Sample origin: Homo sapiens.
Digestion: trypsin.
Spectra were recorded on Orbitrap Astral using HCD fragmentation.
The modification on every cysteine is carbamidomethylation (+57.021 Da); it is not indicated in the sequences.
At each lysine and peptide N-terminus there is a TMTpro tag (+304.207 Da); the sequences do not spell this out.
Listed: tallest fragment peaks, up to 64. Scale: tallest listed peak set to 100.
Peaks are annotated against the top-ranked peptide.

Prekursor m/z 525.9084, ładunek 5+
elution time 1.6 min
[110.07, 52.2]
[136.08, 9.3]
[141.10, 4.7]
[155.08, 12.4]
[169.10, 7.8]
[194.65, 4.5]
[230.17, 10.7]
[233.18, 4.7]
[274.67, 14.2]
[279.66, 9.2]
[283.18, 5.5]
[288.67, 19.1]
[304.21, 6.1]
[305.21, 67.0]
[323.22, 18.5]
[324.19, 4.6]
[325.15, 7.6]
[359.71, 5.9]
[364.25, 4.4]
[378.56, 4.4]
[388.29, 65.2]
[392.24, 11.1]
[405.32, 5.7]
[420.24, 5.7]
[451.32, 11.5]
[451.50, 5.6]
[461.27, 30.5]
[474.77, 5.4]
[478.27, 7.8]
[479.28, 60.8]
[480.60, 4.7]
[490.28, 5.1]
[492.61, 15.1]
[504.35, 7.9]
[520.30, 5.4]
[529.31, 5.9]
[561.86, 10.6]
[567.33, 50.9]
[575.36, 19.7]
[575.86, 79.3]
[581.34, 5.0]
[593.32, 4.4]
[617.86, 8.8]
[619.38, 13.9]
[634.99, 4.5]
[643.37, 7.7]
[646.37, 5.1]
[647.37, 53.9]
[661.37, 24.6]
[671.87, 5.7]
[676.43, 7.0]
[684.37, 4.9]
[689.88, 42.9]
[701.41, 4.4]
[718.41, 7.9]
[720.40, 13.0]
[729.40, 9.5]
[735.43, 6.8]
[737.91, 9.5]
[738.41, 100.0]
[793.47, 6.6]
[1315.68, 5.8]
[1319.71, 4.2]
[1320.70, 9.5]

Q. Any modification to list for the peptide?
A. No reportable modification.

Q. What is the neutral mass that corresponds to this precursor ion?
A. 2624.506 Da, the result of (m/z minus 1.00728) times 5.

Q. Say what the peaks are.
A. y1 +K 451.32, y5 793.47, y8++ +PSR 567.33, y8+++ 378.56, y9++ +T 617.86, y10++ +S 661.37, y11++ +G 689.88, y12++ +P 738.41, y12+++ 492.61, b1 +S 392.24, b2 +S 479.28, b4 +PA 647.37, b5 +A 718.41, b6++ +K 575.86, y2-H2O 504.35, y12-H2O++ 729.40, b2-H2O 461.27, a1 364.25, internal PA-CO 141.10, internal PG 155.08, internal PA 169.10, cleaved tag 305.21

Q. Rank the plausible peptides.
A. SSPAAKPGSTPSRPSSAK (99%)